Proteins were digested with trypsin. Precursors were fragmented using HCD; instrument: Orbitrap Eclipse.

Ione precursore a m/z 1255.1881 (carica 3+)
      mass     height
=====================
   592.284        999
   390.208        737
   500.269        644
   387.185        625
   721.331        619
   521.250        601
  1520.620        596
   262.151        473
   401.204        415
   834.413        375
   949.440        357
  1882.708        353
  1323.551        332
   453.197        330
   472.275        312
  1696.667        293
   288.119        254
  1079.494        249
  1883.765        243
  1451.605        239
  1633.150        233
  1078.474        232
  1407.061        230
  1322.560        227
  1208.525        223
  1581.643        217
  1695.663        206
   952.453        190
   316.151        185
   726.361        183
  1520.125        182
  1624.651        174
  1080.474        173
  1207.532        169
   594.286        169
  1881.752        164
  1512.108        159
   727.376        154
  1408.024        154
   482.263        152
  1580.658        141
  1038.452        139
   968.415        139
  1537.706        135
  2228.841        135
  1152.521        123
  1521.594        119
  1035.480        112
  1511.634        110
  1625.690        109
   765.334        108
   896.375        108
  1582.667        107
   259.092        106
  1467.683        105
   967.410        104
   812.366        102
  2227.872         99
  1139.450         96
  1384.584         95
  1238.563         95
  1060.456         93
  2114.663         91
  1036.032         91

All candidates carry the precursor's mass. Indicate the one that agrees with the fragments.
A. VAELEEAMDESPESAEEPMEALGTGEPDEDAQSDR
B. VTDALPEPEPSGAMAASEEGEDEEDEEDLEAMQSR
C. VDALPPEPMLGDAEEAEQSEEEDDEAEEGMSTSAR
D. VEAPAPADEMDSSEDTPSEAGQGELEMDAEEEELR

B
Matches (b and y ions) = 1 for A, 20 for B, 3 for C and 0 for D.

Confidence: confident
Peak identities: 262.15 = y2 +SR | 390.21 = y3 +Q | 521.25 = y4 +M | 592.28 = y5 +A | 721.33 = y6 +E | 834.41 = y7 +L | 949.44 = y8 +D | 1078.47 = y9 +E | 1207.53 = y10 +E | 1322.56 = y11 +D | 1451.61 = y12 +E | 1580.66 = y13 +E | 1695.66 = y14 +D | 1881.75 = y16 +GE | 316.15 = b3 +VTD | 387.19 = b4 +A | 500.27 = b5 +L | 726.36 = b7 +PE | 952.45 = b9 +PE | 1537.71 = b16 | 1060.46 = y9-H2O | 482.26 = b5-H2O | 472.28 = a5 | 259.09 = int. EE | 288.12 = int. TDA | 401.20 = int. TDAL | 453.20 = int. PEPE | 1208.53 = y10 M+1 | 1696.67 = y14 M+1